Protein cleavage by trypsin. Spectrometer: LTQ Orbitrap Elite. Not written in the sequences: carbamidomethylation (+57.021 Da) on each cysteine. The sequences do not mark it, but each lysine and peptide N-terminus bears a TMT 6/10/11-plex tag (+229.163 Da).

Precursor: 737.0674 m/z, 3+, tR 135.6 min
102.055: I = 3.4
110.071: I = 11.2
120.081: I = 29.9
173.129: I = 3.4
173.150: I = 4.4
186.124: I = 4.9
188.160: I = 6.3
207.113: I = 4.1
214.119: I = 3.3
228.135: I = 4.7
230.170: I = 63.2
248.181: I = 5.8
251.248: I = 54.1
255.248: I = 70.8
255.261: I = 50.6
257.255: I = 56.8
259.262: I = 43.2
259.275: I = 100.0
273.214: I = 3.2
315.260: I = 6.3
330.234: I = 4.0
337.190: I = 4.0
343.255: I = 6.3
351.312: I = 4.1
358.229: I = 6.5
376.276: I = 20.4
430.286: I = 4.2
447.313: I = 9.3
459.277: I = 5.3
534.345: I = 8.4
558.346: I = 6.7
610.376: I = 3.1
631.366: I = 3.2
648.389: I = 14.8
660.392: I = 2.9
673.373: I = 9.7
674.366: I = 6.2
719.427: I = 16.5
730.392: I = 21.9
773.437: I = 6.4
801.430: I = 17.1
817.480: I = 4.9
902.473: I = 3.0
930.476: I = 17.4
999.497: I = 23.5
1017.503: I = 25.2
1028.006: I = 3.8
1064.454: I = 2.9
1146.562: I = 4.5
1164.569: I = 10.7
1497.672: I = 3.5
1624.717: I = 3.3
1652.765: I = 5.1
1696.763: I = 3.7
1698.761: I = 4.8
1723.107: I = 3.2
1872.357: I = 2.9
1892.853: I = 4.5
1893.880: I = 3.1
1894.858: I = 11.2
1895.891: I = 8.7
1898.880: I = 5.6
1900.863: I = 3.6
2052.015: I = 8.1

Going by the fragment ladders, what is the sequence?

Neutral precursor mass: 2208.180 Da, from m/z 737.0674 at charge 3+.

Starting from water plus a proton (19.018), the y series reads from the C-terminus:
y1 376.276: +357.258 = K(+229.16)
y2 447.313: +71.037 = A
y3 534.345: +87.032 = S
y4 648.389: +114.044 = N
y5 719.427: +71.038 = A
Going from the last y ion to the whole peptide (MH+): 1489.76 = unidentified residues

b series, N-terminal end first, starting from the mass of a proton (1.007):
b1 343.255: +342.248 = L/I with the terminal +229.16
b2 430.286: +87.031 = S
b3 558.346: +128.060 = Q
b4 673.373: +115.027 = tentatively D
b5 730.392: +57.019 = G
b6 801.430: +71.038 = A
b7 930.476: +129.046 = E
b8 1017.503: +87.027 = S
b9 1164.569: +147.066 = F

The complement of y 719.427 lies 326.20 from b 1164.569: unidentified residues

From these steps alone: LSQ<115.027>GAESF<326.20>ANSAK. I and L are not distinguished.

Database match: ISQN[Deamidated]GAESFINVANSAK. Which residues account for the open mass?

115.027: N[Deamidated], 115.027 by calculation
326.20: INV, 326.195 by calculation
The peptide's calculated mass is 2208.179 Da.

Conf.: 99%
Assignments: 230.17 -> tag ion; 120.08 -> imm(F); 1017.50 -> b8; 999.50 -> b8-H2O; 730.39 -> b5; 376.28 -> y1; 930.48 -> b7; 801.43 -> b6; 719.43 -> y5; 648.39 -> y4; 1164.57 -> b9; 673.37 -> b4; 447.31 -> y2; 534.35 -> y3; 558.35 -> b3; 773.44 -> a6; 343.26 -> b1; 315.26 -> a1; 1146.56 -> b9-H2O; 430.29 -> b2; 102.06 -> imm(E); 631.37 -> y4-NH3; 902.47 -> a7